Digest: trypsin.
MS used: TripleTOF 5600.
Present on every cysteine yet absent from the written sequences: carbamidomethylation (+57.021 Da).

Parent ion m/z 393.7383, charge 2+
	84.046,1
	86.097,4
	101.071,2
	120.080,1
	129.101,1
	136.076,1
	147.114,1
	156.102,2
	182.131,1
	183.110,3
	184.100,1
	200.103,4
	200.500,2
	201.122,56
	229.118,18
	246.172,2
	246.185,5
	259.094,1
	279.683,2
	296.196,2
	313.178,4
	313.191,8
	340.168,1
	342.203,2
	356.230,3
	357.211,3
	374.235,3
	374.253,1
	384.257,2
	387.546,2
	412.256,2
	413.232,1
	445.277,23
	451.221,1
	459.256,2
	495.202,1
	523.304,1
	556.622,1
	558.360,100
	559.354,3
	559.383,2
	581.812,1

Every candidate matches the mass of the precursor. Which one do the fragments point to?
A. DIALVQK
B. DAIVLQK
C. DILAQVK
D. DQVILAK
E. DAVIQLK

DILAQVK (C). b and y ions matched: 6 for A, 1 for B, 9 for C, 1 for D and 1 for E.

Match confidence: confident
Interpreted peaks: 558.360 = y5, 201.122 = a2, 445.277 = y4, 229.118 = b2, 246.185 = y2, 86.097 = L/I immonium, 200.103 = AQ internal, 357.211 = y3-NH3, 356.230 = y3-H2O, 374.235 = y3, 412.256 = LAQV internal, 101.071 = Q immonium, 342.203 = b3, 279.683 = y5++, 147.114 = y1, 129.101 = y1-H2O, 413.232 = b4